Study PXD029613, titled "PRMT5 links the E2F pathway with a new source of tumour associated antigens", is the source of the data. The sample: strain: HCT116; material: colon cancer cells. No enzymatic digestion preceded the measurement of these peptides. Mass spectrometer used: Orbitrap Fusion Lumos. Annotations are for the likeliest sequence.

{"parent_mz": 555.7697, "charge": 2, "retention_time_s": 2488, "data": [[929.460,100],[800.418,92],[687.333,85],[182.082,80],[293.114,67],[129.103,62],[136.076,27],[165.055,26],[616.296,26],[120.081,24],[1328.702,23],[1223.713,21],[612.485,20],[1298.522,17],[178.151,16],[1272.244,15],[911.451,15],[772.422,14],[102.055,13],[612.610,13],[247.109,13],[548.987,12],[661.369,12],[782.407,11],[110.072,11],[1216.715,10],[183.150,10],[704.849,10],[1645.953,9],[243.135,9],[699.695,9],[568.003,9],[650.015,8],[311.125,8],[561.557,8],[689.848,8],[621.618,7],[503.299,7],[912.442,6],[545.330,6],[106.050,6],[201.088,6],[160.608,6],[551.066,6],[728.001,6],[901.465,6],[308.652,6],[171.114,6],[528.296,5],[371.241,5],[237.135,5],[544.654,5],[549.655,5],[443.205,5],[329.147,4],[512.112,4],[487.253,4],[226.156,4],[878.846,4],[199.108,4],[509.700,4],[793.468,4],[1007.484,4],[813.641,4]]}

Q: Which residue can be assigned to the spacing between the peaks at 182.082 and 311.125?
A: The observed gap, 129.043, agrees with the residue mass of glutamate (E), 129.043.

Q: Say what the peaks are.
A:
102.055: imm. E
136.076: imm. Y
182.082: y1
201.088: internal EA
243.135: internal LE
293.114: y2-18
308.652: b5(2+)
311.125: y2
329.147: internal QEA
487.253: b4
616.296: b5
687.333: b6
772.422: a7
782.407: b7-18
800.418: b7
901.465: a8
911.451: b8-18
912.442: b8-17
929.460: b8

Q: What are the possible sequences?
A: KTEQEALEY, 99%

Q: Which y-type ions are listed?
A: y1 and y2.

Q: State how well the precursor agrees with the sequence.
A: With a calculated m/z of 555.7693, the error comes to +0.7 ppm.

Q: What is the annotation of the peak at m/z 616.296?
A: The ion at m/z 616.296 is b5, corresponding to the first 5 residues (KTEQE), charge 1+.